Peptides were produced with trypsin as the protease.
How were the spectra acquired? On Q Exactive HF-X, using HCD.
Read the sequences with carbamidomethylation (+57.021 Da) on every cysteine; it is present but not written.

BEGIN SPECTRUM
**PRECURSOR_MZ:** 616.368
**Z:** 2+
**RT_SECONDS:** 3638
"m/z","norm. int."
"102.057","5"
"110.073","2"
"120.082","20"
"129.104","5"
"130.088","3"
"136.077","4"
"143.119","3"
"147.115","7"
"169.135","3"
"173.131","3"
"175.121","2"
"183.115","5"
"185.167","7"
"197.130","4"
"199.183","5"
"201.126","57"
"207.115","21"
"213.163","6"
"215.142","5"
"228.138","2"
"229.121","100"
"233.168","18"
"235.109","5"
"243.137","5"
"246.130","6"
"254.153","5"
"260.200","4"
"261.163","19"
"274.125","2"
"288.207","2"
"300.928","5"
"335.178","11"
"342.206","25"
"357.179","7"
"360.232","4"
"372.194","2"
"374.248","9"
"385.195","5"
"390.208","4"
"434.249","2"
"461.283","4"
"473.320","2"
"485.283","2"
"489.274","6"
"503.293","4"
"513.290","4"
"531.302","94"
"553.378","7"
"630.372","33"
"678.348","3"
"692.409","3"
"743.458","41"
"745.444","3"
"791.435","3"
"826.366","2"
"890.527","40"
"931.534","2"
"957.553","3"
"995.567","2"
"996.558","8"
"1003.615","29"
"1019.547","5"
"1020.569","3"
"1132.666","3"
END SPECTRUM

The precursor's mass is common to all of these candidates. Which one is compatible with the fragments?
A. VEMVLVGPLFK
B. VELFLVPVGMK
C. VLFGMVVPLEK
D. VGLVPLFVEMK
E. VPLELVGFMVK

VELFLVPVGMK, option B. b and y ion matches: 4 for A, 12 for B, 5 for C, 2 for D and 3 for E.

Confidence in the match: 99%
Labelled peaks:
  229.121 b2
  531.302 y5
  201.126 a2
  743.458 y7
  890.527 y8
  630.372 y6
  1003.615 y9
  342.206 b3
  120.082 Imm-F
  261.163 internal LF
  233.168 internal LF-CO
  335.178 y3
  374.248 internal LFL
  147.115 y1
  185.167 internal LV-CO
  213.163 internal LV
  489.274 b4
  243.137 internal EL
  215.142 internal EL-CO
  385.195 internal PVGM
  129.104 y1-H2O
  102.057 Imm-E
  254.153 internal PVG
  390.208 internal ELF
  461.283 a4
  503.293 internal ELFL
  360.232 internal FLV
  197.130 internal VP
  1132.666 y10
  169.135 internal VP-CO
  130.088 y1-NH3
  372.194 internal ELF-H2O
  434.249 y4
  473.320 internal LFLV